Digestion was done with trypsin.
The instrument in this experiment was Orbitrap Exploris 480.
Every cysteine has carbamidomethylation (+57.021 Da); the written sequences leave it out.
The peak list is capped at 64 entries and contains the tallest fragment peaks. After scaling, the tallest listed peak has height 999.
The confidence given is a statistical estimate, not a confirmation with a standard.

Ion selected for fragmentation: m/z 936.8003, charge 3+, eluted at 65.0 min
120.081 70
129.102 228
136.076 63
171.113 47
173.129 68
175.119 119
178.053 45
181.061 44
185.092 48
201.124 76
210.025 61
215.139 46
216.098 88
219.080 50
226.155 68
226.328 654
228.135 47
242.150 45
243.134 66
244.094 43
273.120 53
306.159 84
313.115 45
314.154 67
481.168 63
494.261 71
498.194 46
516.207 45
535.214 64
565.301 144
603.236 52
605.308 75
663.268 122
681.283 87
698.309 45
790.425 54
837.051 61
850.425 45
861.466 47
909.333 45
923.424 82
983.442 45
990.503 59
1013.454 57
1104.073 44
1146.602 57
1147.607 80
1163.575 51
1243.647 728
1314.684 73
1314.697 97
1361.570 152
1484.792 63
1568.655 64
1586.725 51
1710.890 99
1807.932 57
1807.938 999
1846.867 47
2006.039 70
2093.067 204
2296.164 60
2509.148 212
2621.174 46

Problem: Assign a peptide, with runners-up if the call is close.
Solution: SQGGGESISPTPPEGLAPGVEAGKGLEMR
Confidence: 0.99

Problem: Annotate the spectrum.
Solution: 175.119: y1; 306.159: y2; 605.308: y5; 790.425: y7; 861.466: y8; 990.503: y9; 1146.602: y11; 1243.647: y12; 1314.684: y13; 1484.792: y15; 1710.890: y17; 1807.938: y18; 2006.039: y20; 2093.067: y21; 216.098: b2; 273.120: b3; 516.207: b6; 603.236: b7; 313.115: b4-NH3; 498.194: b6-H2O; 698.309: b8-H2O; 983.442: b11-H2O; 171.113: int GL; 173.129: int SI-CO; 185.092: int SP; 201.124: int SI; 215.139: int LE-CO; 242.150: int GLA; 243.134: int LE; 244.094: int GGE; 494.261: int PPEGL; 565.301: int PPEGLA; 1147.607: y11 13C